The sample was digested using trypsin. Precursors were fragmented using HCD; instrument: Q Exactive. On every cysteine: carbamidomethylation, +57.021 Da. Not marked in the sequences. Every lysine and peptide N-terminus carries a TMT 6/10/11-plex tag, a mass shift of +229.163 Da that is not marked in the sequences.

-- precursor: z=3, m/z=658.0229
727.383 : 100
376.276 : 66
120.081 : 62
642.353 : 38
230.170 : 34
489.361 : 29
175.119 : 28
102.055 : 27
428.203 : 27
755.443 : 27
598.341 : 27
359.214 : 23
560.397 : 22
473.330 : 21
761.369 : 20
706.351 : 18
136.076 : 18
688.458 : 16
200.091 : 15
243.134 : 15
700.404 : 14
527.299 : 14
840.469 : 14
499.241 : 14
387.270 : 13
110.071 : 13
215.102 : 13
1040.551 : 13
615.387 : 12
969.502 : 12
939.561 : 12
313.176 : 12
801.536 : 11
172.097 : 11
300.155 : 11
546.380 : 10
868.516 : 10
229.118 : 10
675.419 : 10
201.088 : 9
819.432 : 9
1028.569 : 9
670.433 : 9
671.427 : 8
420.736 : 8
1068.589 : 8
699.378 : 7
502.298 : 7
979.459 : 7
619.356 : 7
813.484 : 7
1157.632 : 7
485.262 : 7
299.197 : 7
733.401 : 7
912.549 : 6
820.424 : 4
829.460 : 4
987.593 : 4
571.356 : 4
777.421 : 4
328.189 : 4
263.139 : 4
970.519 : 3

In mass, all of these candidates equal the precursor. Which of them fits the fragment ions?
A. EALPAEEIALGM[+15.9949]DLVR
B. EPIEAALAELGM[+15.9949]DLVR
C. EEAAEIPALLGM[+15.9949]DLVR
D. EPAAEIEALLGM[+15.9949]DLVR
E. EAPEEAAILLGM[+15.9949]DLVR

Final answer: D, EPAAEIEALLGM[+15.9949]DLVR.

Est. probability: 99%
Annotation:
y1 +R	175.12
y3 +LV	387.27
y4 +D	502.30
y6 +GM[+15.9949]	706.35
y7 +L	819.43
b1 +E	359.21
b3 +PA	527.30
b4 +A	598.34
b5 +E	727.38
b6 +I	840.47
b7 +E	969.50
b8 +A	1040.55
y6-CH4SO	642.35
y7-CH4SO	755.44
y9-CH4SO	939.56
imm(E)	102.06
cleaved tag	230.17